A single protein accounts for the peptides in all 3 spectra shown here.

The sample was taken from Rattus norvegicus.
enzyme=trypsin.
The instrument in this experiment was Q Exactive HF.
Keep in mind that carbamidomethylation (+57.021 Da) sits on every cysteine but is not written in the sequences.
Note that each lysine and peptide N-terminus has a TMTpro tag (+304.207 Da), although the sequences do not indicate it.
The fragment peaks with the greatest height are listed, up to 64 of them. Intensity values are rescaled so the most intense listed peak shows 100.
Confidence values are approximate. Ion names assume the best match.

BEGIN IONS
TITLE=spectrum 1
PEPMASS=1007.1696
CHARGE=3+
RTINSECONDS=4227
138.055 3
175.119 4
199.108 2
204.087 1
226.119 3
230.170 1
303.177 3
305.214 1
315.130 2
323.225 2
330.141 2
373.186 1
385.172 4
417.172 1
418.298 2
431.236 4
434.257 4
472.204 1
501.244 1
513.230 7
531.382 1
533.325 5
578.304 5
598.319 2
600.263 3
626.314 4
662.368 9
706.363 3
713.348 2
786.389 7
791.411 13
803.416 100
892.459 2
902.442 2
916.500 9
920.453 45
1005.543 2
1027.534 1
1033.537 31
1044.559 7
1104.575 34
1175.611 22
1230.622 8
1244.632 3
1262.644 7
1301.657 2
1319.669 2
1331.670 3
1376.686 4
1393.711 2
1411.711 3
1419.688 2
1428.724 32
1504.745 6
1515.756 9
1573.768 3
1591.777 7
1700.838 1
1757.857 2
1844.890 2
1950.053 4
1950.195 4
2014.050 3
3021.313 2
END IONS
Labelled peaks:
ion	m/z
y1	175.119
y2	303.177
y3	431.236
y4	578.304
y5	706.363
y6	803.416
y7	916.500
y8	1044.559
y10	1230.622
y11	1331.670
y12	1428.724
y13	1515.756
y15	1700.838
y16	1757.857
y17	1844.890
b1	434.257
b2	533.325
b3	662.368
b4	791.411
b5	920.453
b6	1033.537
b7	1104.575
b8	1175.611
b9	1262.644
b10	1319.669
b11	1376.686
b12	1504.745
b13	1591.777
y6-NH3	786.389
y8-NH3	1027.534
b5-H2O	902.442
b9-H2O	1244.632
b10-H2O	1301.657
b13-H2O	1573.768
a5	892.459
a6	1005.543
internal PT	199.108
internal PQ	226.119
internal GEQ	315.130
internal SGGQ	330.141
internal PQF	373.186
internal PTGE	385.172
internal PQFQ	501.244
internal PTGEQ	513.230
internal PTGEQI	626.314
cleaved tag	305.214
Peptide: EVEEELAASGGQSPTGEQIPQFQQR, confident, 99%

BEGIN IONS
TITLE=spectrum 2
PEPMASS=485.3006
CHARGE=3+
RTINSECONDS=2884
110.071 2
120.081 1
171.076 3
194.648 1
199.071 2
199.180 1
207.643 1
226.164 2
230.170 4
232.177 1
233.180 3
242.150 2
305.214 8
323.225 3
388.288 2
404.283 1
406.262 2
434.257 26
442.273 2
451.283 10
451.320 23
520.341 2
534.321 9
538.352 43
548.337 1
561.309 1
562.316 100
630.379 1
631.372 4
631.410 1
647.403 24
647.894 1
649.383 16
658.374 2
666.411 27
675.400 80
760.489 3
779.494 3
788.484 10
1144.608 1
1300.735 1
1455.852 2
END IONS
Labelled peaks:
ion	m/z
y1	451.320
y1²⁺	226.164
y2	538.352
y3	666.411
y4	779.494
b1	434.257
b2	562.316
b3	675.400
b4	788.484
y2-H2O	520.341
y3-NH3	649.383
b3-NH3	658.374
a1	406.262
a2	534.321
a3	647.403
a4	760.489
internal QL	242.150
cleaved tag	305.214
Peptide: EQLIQSK, confident, 99%

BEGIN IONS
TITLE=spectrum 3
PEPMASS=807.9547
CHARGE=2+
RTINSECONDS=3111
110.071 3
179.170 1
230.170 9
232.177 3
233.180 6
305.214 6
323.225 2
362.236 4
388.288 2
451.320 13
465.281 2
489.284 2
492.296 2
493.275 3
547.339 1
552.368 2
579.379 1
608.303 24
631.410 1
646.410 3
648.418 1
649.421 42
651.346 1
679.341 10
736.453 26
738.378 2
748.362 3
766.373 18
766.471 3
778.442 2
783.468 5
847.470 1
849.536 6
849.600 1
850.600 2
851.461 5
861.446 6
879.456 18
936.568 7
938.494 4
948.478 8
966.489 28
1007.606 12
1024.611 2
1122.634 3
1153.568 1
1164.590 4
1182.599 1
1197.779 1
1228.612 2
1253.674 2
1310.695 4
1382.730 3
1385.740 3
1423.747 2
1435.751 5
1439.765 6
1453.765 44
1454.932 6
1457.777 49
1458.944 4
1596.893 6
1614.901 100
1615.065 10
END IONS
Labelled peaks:
ion	m/z
y1	451.320
y2	552.368
y3	649.421
y4	736.453
y5	849.536
y6	936.568
y7	1007.606
y8	1122.634
y9	1253.674
b1	362.236
b2	493.275
b3	608.303
b4	679.341
b5	766.373
b6	879.456
b7	966.489
b9	1164.590
y3-H2O	631.410
b5-H2O	748.362
b6-H2O	861.446
b7-H2O	948.478
a2	465.281
a4	651.346
a5	738.378
a6	851.461
a7	938.494
prec	1614.901
cleaved tag	305.214
Peptide: GMDASLSPTK, confident, 99%

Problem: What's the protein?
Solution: Microtubule-actin cross-linking factor 1 (Macf1, D3ZHV2).